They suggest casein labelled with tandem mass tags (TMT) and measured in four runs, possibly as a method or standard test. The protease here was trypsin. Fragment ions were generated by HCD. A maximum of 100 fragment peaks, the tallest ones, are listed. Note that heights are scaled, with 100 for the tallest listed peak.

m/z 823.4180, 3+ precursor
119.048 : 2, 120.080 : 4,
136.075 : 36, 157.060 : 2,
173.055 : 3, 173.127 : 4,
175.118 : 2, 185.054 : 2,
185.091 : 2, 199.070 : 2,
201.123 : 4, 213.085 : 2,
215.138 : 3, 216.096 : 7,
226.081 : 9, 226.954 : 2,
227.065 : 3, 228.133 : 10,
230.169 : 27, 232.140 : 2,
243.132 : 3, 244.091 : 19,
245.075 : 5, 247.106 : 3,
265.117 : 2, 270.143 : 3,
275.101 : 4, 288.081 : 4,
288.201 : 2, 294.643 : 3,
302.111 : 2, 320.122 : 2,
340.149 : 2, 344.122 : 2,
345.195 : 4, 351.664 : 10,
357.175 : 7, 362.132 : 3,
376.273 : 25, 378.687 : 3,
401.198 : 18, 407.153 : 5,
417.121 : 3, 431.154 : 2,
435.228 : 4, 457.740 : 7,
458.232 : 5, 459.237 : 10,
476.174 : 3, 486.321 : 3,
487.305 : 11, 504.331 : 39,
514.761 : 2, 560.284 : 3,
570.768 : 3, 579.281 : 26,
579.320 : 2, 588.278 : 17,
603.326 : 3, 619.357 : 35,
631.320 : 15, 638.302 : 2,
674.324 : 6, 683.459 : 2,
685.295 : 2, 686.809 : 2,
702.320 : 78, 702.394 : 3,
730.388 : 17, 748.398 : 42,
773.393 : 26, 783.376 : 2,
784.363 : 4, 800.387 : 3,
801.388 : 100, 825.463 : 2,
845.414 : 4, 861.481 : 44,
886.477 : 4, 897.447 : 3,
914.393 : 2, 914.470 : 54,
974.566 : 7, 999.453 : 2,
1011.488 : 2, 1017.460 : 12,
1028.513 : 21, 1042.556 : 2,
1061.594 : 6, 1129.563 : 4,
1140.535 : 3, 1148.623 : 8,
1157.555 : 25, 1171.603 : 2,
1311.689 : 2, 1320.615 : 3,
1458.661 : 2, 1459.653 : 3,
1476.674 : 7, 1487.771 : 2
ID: (+229.16)-DNENVINEYSSILEDQK(+229.16) (confidence 99%)
Modifications: a TMT 6/10/11-plex tag on the N-terminus and a TMT 6/10/11-plex tag on K17; Elemental formula: C100[13C]8H172N24[15N]2O39; Explained intensity: 79%; Neutral mass: 2467.232 Da
Peak identities: {"136.075": "Y immonium", "173.127": "SI-CO internal", "201.123": "SI internal", "215.138": "LE-CO internal", "216.096": "NE-CO internal", "226.081": "NE-H2O internal", "227.065": "ED-H2O internal", "228.133": "IN internal", "230.169": "tag ion", "243.132": "LE internal", "244.091": "NE internal", "245.075": "ED internal", "345.195": "b1", "357.175": "INE internal", "376.273": "y1", "407.153": "NEY internal", "459.237": "b2", "486.321": "y2-H2O", "487.305": "y2-NH3", "504.331": "y2", "560.284": "a3", "588.278": "b3", "619.357": "y3", "674.324": "a4", "685.295": "b4-NH3", "702.320": "b4", "730.388": "y4-H2O", "748.398": "y4", "773.393": "a5", "783.376": "b5-H2O", "784.363": "b5-NH3", "801.388": "b5", "861.481": "y5", "886.477": "a6", "897.447": "b6-NH3", "914.470": "b6", "974.566": "y6", "1011.488": "b7-NH3", "1028.513": "b7", "1061.594": "y7", "1129.563": "a8", "1140.535": "b8-NH3", "1148.623": "y8", "1157.555": "b8", "1311.689": "y9", "1320.615": "b9", "1476.674": "b11-H2O"}